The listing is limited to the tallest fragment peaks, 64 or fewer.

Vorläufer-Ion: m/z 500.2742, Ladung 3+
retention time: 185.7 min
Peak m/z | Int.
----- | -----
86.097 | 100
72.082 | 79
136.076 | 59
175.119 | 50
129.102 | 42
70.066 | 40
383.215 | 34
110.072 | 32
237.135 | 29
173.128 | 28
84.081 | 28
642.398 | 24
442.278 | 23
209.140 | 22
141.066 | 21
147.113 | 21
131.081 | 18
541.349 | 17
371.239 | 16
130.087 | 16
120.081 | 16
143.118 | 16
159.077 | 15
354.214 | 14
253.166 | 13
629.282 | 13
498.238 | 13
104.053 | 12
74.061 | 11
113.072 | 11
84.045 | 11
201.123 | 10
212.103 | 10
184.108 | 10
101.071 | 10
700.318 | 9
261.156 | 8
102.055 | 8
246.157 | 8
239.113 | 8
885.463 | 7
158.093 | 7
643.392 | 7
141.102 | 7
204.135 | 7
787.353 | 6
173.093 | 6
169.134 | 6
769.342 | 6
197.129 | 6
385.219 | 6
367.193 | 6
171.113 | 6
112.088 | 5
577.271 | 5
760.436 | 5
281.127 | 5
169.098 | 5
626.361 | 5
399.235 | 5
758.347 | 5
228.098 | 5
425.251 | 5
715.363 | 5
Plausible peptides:
* HVPSSSYVTVAPVR (secure)
Matched intensity: 50%; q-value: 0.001; Organism: Felis catus; Observed mass: 1497.801 Da; Order taken from the database: H1-V2, P3-Y7, P12-V13
Peak annotations: 175.119 = y1; 371.239 = y3; 442.278 = y4; 541.349 = y5; 642.398 = y6; 237.135 = b2; 758.347 = b7; 158.093 = y1-NH3; 354.214 = y3-NH3; 425.251 = y4-NH3; 577.271 = b6-H2O; 209.140 = a2; 141.102 = internal-AP-CO; 143.118 = internal-VA-CO; 169.098 = internal-AP; 169.134 = internal-VP-CO; 171.113 = internal-VA; 173.128 = internal-VT-CO; 197.129 = internal-VP; 201.123 = internal-VT; 70.066 = imm P; 72.082 = imm V; 74.061 = imm T; 110.072 = imm H; 112.088 = imm R-NH3; 136.076 = imm Y

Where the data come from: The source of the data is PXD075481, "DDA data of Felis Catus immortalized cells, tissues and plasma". Origin (species): Felis catus. The sample: material: brain tissue; health: healthy. Digestion enzyme: trypsin. Mass spectrometer Q Exactive HF, fragmentation HCD.